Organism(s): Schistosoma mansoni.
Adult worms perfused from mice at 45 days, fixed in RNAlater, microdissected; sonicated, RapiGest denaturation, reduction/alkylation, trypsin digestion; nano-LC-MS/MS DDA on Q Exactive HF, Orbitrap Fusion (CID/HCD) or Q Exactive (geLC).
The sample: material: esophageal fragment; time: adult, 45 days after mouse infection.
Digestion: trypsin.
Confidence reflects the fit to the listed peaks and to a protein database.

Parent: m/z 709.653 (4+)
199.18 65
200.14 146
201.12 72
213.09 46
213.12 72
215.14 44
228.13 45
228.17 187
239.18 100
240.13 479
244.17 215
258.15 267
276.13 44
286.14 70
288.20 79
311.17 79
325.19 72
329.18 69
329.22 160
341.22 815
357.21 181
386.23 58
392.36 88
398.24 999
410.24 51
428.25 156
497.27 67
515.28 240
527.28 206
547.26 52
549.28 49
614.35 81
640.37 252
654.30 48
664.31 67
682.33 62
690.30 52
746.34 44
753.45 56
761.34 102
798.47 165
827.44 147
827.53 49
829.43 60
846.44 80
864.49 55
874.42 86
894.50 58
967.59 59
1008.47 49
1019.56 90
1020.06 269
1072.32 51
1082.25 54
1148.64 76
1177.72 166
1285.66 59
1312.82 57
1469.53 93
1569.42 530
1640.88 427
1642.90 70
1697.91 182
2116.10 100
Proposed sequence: LAVSAVKEPDVETYRPLTLLLEGPPK [very likely, 90%]
Mods: none; Chemical formula: C130H215N31O39; Cleavages seen: 9 of 25; Organism: Schistosoma mansoni
Peaks accounted for:
  398.24 y4
  341.22 y3
  240.13 int AVS-18
  258.15 int AVS
  640.37 y6
  244.17 y2
  527.28 y5
  357.21 int VKE
  1177.72 y11
  798.47 b8
  428.25 int AVKE
  1019.56 y18^2
  329.18 int AVSA
  967.59 y9
  753.45 y7